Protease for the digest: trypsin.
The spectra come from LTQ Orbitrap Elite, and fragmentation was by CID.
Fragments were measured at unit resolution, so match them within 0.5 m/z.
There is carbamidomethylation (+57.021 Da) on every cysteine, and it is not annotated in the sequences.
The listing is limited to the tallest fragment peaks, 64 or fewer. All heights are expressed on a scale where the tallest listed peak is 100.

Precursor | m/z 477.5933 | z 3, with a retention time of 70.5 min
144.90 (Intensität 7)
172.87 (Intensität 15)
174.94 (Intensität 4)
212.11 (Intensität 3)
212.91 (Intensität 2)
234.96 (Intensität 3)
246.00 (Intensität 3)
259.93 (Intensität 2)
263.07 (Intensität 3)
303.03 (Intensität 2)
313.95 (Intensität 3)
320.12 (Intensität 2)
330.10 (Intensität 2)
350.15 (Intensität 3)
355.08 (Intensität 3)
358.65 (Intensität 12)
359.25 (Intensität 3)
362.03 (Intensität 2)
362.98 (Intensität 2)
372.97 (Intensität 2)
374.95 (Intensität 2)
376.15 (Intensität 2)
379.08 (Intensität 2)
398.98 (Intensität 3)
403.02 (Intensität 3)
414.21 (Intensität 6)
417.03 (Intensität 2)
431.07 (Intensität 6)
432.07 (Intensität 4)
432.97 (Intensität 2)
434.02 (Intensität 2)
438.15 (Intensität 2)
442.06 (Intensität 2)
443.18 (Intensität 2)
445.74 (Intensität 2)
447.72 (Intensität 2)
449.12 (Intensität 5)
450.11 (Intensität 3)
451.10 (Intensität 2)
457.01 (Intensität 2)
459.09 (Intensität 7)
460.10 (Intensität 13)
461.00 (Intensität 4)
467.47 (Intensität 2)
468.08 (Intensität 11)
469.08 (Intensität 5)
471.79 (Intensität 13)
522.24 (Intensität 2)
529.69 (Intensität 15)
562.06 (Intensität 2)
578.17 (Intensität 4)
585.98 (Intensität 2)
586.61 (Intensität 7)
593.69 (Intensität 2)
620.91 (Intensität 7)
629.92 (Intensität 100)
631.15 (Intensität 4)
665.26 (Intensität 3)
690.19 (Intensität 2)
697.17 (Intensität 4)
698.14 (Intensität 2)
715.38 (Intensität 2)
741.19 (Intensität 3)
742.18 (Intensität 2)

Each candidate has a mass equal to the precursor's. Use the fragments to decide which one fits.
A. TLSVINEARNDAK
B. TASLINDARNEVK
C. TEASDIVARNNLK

Result: B, TASLINDARNEVK.

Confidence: 99%
Peak annotations:
- 172.87: b2
- 358.65: y6^2+ or b7^2+
- 529.69: y9^2+
- 629.92: y11^2+